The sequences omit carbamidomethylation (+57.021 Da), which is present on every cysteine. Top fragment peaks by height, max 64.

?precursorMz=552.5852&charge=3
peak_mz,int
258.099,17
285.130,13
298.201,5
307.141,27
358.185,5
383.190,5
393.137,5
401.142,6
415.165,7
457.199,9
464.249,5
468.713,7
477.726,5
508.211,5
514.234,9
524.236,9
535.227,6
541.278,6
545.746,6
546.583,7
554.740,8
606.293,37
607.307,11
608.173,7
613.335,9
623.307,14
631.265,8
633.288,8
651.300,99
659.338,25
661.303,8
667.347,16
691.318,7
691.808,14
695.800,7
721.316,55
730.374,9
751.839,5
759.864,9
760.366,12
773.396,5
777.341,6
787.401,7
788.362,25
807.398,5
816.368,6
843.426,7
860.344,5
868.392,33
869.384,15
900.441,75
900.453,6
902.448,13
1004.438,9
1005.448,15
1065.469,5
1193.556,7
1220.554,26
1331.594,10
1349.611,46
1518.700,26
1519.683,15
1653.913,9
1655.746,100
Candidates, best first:
#1 HHYNVHFN(+0.98)GLECK (99%)
Backbone bonds with an ion: 8 of 12
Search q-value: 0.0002
Species: Homo sapiens
Explained peaks:
mz,ion
307.141,y2
546.583,precursor-H2O+++
606.293,y5
623.307,a5
633.288,b5-H2O
651.300,b5
691.318,y11++
721.316,y6
760.366,a6
788.362,b6
868.392,y7
1005.448,y8
1220.554,b10
1331.594,b11-H2O
1349.611,b11
1518.700,y12
1655.746,precursor

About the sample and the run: Organism of origin: Homo sapiens. Tissue ground in liquid nitrogen, lysed in Triton X-100 buffer with protease inhibitors, acetone precipitated, trypsin digested, reduced and alkylated, desalted on Strata X SPE; Khib peptide enrichment for the modification analysis; timsTOF Pro LC-MS/MS. Proteolytic enzyme: trypsin. The data come from timsTOF Pro. Multiply charged fragments may be listed at their singly charged m/z, since the data were charge-deconvoluted.